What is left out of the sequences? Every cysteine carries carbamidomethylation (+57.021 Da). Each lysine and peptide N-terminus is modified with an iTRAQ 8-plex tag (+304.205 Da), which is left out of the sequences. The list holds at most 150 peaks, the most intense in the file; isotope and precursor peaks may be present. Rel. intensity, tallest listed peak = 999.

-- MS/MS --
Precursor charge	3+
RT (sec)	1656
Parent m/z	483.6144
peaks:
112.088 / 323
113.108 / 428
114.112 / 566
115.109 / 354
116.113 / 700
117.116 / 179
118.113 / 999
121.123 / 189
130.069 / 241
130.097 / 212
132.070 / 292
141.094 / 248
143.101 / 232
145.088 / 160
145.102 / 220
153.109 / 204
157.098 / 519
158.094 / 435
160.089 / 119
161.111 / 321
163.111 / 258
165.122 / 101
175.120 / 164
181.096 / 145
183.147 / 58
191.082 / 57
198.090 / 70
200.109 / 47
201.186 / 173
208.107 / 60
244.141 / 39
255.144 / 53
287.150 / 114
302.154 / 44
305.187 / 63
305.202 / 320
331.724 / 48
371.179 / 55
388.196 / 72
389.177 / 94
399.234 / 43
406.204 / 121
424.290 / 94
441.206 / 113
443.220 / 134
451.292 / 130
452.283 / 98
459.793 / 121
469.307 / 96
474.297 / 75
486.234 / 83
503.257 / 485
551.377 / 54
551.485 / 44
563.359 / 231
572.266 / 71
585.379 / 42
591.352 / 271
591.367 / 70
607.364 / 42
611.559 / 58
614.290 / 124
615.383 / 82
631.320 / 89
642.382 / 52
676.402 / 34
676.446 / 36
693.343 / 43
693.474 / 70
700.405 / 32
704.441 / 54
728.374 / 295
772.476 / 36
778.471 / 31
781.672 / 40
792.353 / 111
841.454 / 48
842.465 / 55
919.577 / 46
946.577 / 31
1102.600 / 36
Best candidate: FRLPQPSSGR
Confidence: confident
PTMs: only the fixed ones
Monoisotopic mass: 1447.8203 Da
Mass error: +0.8 ppm
Explained intensity: 49%
Backbone bonds with an ion: 8 of 9
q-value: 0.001
Taxon: Mus musculus
Measured neutral mass: 1447.821 Da
Explained peaks: reporter (118.113) | reporter (116.113) | reporter (114.112) | y5 (503.257) | y1-NH3 (158.094) | reporter (113.108) | reporter (115.109) | imm R-NH3 (112.088) | y7 (728.374) | b2-NH3 (591.352) | reporter (117.116) | y1 (175.120) | y6-NH3 (614.290) | y4 (406.204) | y3++ (160.089) | b1 (452.283) | y4-NH3 (389.177) | a1 (424.290) | y6 (631.320) | y5-NH3 (486.234) | y4-H2O (388.196) | a3 (693.474) | b3-NH3 (704.441) | y8 (841.454) | b5 (946.577)

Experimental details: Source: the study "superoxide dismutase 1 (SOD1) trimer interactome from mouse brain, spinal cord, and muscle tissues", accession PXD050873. The biological material was derived from Mus musculus. The protease used was trypsin. Acquisition was done on 5800 TOF/TOF.